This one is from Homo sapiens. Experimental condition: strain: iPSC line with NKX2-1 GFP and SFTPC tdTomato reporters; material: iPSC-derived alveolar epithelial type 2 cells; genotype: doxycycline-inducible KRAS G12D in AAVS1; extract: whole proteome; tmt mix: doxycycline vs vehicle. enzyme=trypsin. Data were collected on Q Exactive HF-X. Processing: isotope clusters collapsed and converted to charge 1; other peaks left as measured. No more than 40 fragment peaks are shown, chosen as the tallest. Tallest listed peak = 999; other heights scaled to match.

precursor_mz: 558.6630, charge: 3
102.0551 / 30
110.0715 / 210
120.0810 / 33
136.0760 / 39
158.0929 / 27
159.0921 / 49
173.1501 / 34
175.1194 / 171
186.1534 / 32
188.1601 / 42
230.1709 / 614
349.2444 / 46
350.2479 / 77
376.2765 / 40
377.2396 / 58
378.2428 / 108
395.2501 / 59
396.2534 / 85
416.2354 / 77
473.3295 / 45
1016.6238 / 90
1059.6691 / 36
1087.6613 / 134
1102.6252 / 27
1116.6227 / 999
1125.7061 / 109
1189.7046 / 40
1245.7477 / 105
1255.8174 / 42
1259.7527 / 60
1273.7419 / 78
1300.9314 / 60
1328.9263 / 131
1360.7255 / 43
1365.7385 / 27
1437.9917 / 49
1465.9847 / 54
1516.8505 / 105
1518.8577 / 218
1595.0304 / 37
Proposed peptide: (tmt)-ADLEK(tmt)AWVQR
Certainty: 90%
Formula: C70[13C]8H126N18[15N]2O20; Error: +0.3 ppm; Bonds covered: 3 of 9; Observed mass: 1672.967 Da; Residues the ladder does not order: A1-D2, L3-E4, K5-Q9
Peak labels: 230.1709 [cleaved tag] | 175.1194 [y1] | 1016.6238 [y6] | 416.2354 [b2] | 159.0921 [imm(W)] | 102.0551 [imm(E)] | 158.0929 [y1-NH3]